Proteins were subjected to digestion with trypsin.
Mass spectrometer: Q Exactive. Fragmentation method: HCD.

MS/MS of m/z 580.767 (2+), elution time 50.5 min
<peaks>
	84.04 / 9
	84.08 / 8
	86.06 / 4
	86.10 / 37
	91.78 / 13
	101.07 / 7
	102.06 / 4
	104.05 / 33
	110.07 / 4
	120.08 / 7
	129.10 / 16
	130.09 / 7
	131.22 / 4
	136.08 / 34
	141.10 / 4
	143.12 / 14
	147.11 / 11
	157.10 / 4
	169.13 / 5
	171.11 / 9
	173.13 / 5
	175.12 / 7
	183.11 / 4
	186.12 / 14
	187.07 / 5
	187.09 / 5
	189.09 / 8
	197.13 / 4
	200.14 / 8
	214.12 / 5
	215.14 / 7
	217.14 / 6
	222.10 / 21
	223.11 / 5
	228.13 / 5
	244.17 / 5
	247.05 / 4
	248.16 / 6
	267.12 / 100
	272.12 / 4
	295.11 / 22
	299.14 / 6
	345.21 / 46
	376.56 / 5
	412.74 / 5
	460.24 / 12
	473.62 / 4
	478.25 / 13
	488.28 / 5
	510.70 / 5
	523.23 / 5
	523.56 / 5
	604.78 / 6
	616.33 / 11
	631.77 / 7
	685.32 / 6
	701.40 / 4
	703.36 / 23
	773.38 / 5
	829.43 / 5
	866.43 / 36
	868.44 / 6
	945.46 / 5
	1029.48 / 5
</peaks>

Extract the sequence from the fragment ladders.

Precursor neutral mass is 1159.519 Da (m/z 580.767, charge state 2+).

In the y series, reading runs from the C-terminus and begins at water plus a proton (19.018):
y1 147.11: +128.09 = K
y2 248.16: +101.05 = T
y3 345.21: +97.05 = P
y4 460.24: +115.03 = D
y(n) 616.33: +156.09 = a gap (could be R, or G + V, in either order)
y(n) 703.36: +87.03 = S
y(n) 866.43: +163.07 = Y
y(n) 1029.48: +163.05 = Y
Remainder from the last y ion to MH+: 131.05 = M

Sequence with mass gaps: MYYS<gap 156.09>DPTK.

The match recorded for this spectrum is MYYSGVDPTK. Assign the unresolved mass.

156.09 Da is GV, whose residues add up to 156.090.
Calculated mass 1159.522 Da; observed 1159.519 Da.

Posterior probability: 0.99
Identified fragments: [(147.11, "y1"), (248.16, "y2"), (345.21, "y3"), (460.24, "y4"), (616.33, "y6"), (703.36, "y7"), (866.43, "y8"), (1029.48, "y9"), (295.11, "b2"), (129.10, "y1-H2O"), (130.09, "y1-NH3"), (267.12, "a2"), (157.10, "int GV"), (272.12, "int GVD"), (84.08, "imm K-NH3"), (104.05, "imm M"), (136.08, "imm Y")]